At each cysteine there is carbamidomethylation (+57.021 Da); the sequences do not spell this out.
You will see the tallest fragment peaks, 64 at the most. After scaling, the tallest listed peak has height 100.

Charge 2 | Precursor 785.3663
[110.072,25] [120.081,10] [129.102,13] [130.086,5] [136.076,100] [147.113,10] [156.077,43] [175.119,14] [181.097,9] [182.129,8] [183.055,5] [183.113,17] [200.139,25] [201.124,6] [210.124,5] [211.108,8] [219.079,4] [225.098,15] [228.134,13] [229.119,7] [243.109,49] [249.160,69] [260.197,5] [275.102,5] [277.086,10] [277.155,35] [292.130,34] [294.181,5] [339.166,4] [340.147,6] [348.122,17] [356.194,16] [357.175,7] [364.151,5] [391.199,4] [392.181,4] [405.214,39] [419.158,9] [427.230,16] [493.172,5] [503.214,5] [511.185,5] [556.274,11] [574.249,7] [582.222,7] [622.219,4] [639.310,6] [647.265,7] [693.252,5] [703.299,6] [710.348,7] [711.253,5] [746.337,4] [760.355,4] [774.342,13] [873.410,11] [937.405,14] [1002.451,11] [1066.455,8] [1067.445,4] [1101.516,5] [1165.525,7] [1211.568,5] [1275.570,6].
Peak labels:
  156.077 y1
  243.109 y2
  356.194 y3
  427.230 y4
  556.274 y5
  703.299 y6
  774.342 y7
  937.405 y8
  1066.455 y9
  1165.525 y10
  277.155 b2
  405.214 b3
  225.098 y2-H2O
  639.310 y6-CH4SO
  710.348 y7-CH4SO
  873.410 y8-CH4SO
  1002.451 y9-CH4SO
  1101.516 y10-CH4SO
  1275.570 y11-H2O
  249.160 a2
  183.113 int. IS-H2O
  200.139 int. QV-CO
  201.124 int. IS
  211.108 int. VE-H2O
  219.079 int. AM(ox)
  228.134 int. QV
  229.119 int. VE
  277.086 int. M(ox)E
  292.130 int. YQ
  339.166 int. QVE-H2O
  348.122 int. AM(ox)E
  357.175 int. QVE
  364.151 int. EYA
  391.199 int. YQV
  392.181 int. VEY
  419.158 int. AM(ox)EA
  511.185 int. EYAM(ox)
  110.072 immonium H
  136.076 immonium Y
Proposed peptide: LYQVEYAM(ox)EAISH (0.99)
Matched intensity: 81% | Neutral mass: 1568.718 Da | Specificity: one end was not made by the enzyme | Stretches of unproven order: L1-Y2

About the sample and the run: Species in the dataset: Spodoptera frugiperda and Trichoplusia ni. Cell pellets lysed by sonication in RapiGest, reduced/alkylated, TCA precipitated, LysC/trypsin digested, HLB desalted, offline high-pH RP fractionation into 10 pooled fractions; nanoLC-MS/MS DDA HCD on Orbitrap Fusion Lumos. Experimental condition: strain: Sf21; material: cells; extract: tryptic peptides, high pH reversed-phase prefractionated; method: MaxQuant Andromeda peak list, HCD FTMS. Enzyme used for proteolysis: trypsin. Multiply charged fragments may be listed at their singly charged m/z, since the data were charge-deconvoluted.